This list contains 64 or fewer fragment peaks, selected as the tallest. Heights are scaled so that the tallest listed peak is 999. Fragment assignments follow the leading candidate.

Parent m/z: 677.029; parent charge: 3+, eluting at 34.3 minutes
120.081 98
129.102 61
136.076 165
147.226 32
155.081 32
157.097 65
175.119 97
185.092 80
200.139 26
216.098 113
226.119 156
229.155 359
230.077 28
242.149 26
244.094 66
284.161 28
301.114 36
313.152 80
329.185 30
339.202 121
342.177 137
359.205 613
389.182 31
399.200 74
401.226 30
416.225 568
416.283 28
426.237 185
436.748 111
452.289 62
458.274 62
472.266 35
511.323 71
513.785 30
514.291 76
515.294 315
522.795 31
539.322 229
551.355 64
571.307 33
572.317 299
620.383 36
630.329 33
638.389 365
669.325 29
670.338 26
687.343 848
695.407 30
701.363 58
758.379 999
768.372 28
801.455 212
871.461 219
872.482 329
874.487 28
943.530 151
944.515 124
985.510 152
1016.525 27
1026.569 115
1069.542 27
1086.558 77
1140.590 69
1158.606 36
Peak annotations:
758.38	y7
687.34	y6
359.21	y3
638.39	b6
872.48	b8
515.29	y5
539.32	b5
871.46	y8
801.46	b7
426.24	b4
136.08	imm. Y
226.12	internal-PQ
985.51	y9
943.53	b9
342.18	y3-NH3
339.20	internal-PQL
1026.57	b10-H2O
216.10	internal-TN
175.12	y1
185.09	b2
313.15	b3
1086.56	y10
511.32	a5
244.09	internal-AD(cam)
157.10	a2
551.36	internal-PQLLV
452.29	internal-PQLL
458.27	y4
301.11	internal-AD(cam)G
620.38	b6-H2O
1158.61	b11
329.19	internal-TNL
669.33	y6-H2O
230.08	internal-D(cam)G
284.16	internal-VPS
1069.54	y10-NH3
242.15	internal-QL
Sequence: SPQLLVYAATNLAD(cam)GVPSR [65%]; something unlisted [35%]

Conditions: Enzyme: trypsin. Run on Orbitrap Fusion Lumos, fragmented with HCD.